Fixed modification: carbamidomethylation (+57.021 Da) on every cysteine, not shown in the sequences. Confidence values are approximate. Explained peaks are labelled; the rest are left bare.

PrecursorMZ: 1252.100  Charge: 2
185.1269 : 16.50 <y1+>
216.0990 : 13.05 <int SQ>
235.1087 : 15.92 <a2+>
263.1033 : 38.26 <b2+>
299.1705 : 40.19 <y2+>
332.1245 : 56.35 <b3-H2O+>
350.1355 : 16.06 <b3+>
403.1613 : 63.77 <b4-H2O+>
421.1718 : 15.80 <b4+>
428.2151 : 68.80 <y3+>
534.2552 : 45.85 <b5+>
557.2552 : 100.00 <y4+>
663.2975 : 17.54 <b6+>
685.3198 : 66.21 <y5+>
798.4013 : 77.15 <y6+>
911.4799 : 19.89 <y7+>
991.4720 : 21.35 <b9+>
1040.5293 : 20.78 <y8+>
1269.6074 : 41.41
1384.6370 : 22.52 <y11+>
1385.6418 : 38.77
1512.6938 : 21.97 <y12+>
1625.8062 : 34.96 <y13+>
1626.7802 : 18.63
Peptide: DFSALESQLQDTQELLQEENR(+10.01)
Match confidence: firm
Modifications: a heavy SILAC label on R21; Formula: C98[13C]6H165N25[15N]4O42; Monoisotopic mass: 2502.1750 Da; Cleavages seen: 16 of 20; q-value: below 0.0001; Protein match: Myosin-9 (MYH9, P35579); Order not shown by the fragments: D1-F2, S7-Q8, D11-Q13

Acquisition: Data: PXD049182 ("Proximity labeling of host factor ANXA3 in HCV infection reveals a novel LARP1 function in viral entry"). The sample: organism: Homo sapiens; hepatitis C virus; strain: Huh7.5; material: cell lysate streptavidin pull-down; extract: biotinylated proteins, streptavidin enrichment, in-gel trypsin digest. The protein sample was treated with trypsin for digestion. Spectra were recorded on Q Exactive using HCD fragmentation.